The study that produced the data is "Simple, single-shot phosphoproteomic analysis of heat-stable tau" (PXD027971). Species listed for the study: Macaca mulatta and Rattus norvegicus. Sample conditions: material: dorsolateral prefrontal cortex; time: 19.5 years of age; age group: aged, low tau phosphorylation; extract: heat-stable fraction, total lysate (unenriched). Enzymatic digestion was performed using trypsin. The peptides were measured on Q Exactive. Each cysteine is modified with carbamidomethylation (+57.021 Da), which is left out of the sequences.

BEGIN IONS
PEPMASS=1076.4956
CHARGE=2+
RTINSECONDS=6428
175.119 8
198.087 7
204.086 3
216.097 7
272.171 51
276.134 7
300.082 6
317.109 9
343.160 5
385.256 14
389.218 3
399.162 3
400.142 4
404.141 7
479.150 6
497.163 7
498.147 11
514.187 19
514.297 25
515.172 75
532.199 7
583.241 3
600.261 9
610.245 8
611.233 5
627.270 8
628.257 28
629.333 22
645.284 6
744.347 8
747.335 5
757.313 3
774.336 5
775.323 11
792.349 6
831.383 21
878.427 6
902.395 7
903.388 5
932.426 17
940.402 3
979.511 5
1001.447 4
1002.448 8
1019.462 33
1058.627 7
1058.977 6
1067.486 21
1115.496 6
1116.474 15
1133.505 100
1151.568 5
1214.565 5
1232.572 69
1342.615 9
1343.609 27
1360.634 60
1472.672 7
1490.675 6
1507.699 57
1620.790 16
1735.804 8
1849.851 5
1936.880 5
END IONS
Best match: QSSNDLFQVNSTSDDEIPR 99%
Modifications: none
Elemental formula: C88H138N26O37
Calculated mass: 2150.9716 Da
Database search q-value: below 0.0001
Measured neutral mass: 2150.977 Da
Ion assignments:
175.119: y1+
198.087: b2-H2O+
216.097: b2+
272.171: y2+
276.134: FQ internal
317.109: SND internal
343.160: NDL internal
385.256: y3+
389.218: LFQ internal
399.162: b4-H2O+
400.142: b4-NH3+
404.141: SSND internal
514.187: b5-H2O+
514.297: y4+
515.172: b5-NH3+
532.199: b5+
627.270: b6-H2O+
628.257: b6-NH3+
645.284: b6+
744.347: y6+
774.336: b7-H2O+
775.323: b7-NH3+
792.349: b7+
831.383: y7+
902.395: b8-H2O+
903.388: b8-NH3+
932.426: y8+
1001.447: y9-H2O+
1002.448: b9-NH3+
1067.486: parent-H2O++
1115.496: b10-H2O+
1214.565: y11-H2O+
1232.572: y11+
1342.615: y12-H2O+
1343.609: y12-NH3+
1360.634: y12+
1490.675: y13-NH3+
1507.699: y13+
1620.790: y14+
1735.804: y15+
1849.851: y16+
1936.880: y17+